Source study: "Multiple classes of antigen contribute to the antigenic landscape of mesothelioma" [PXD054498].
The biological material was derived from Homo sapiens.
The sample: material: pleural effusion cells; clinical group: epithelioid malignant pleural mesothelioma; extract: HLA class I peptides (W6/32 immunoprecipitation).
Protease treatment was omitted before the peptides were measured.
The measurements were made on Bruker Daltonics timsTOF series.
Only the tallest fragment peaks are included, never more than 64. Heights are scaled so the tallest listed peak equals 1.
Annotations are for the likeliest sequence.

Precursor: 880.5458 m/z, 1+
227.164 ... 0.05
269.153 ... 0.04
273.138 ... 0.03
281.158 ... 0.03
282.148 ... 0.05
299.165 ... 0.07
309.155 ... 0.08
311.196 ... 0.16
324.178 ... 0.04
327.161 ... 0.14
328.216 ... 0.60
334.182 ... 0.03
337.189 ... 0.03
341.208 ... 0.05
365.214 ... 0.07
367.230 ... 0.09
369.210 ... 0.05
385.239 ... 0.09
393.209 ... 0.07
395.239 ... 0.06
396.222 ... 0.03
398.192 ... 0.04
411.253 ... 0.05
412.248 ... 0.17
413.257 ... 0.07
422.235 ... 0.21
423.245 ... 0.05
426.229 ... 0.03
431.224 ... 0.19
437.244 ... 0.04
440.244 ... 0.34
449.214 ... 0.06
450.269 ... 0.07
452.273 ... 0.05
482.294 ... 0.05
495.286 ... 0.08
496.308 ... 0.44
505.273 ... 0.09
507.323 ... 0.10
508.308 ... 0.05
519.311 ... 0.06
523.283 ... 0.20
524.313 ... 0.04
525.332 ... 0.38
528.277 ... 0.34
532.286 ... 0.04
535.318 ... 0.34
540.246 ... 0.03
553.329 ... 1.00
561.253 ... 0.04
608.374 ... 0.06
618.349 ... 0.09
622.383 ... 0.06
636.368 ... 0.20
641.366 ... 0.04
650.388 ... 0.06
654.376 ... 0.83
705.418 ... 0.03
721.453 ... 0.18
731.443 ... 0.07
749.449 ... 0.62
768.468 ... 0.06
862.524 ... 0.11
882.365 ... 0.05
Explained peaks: 496.31 is y5 | 654.38 is y7 | 328.22 is b3 | 385.24 is b4 | 482.29 is b5 | 553.33 is b6 | 650.39 is b7 | 749.45 is b8 | 636.37 is y7-H2O | 367.23 is b4-H2O | 535.32 is b6-H2O | 731.44 is b8-H2O | 525.33 is a6 | 622.38 is a7 | 721.45 is a8 | 862.52 is parent-H2O | 327.16 is internal TGPA | 365.21 is internal PAPV | 369.21 is internal ITGP
Rank 1: IITGPAPVL, confident, 99%
PTMs: none | Elemental formula: C42H73N9O11 | Calculated monoisotopic mass: 879.5430 Da | Precursor mass error: -5.0 ppm | Explained intensity: 60% | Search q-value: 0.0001 | Protein match: KH domain-containing RNA-binding protein QKI (QKI, Q96PU8) | Organism: Homo sapiens | Neutral mass: 879.539 Da | Stretches of unproven order: none